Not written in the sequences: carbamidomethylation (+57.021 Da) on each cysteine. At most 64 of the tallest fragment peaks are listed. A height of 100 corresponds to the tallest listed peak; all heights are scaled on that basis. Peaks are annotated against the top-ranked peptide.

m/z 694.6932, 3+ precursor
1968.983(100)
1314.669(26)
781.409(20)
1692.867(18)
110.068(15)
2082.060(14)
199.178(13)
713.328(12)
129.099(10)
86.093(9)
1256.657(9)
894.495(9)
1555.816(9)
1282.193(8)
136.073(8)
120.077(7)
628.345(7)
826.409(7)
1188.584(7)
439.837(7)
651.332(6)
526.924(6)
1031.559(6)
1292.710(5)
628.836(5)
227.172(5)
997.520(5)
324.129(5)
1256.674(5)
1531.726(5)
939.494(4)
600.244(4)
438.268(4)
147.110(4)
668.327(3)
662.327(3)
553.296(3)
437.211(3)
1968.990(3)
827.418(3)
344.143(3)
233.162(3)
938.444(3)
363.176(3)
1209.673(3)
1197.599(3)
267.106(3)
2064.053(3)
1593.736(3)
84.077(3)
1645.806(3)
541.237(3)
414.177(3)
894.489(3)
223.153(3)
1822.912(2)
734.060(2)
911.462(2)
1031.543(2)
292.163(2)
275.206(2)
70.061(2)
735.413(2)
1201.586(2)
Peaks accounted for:
- imm. Y, 136.073
- a2, 233.162
- y2, 275.206
- internal-EHG, 324.129
- internal-IDD, 344.143
- internal-PQH, 363.176
- internal-FEH, 414.177
- internal-HGEI, 437.211
- y3, 438.268
- y4, 553.296
- y10^2+, 628.836
- b11^2+, 651.332
- y5, 668.327
- b6, 713.328
- y6, 781.409
- b7, 826.409
- b7 isotope, 827.418
- y7, 894.495
- y15^2+, 911.462
- y8, 1031.559
- b10, 1188.584
- y10, 1256.657
- y13, 1555.816
- y14, 1692.867
- y16, 1968.983
- precursor, 2082.060
Candidate peptides:
* LFEHGEIPQHIIDDYKK: 0.99
Elemental formula: C96H144N24O28
Theoretical neutral mass: 2081.0582 Da
Error: -0.2 ppm
Share of listed intensity explained: 58%
Organism: Cuniculiplasma divulgatum
Measured neutral mass: 2081.058 Da
Termini: one end was not made by the enzyme
Residues whose order the peaks leave open: G5-E6, P8-Q9

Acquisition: Taxon: Cuniculiplasma divulgatum. Conditions of this sample: strain: S5 (JCM 30642T); material: cells; medium: modified DSMZ medium 88. Digestion enzyme: trypsin.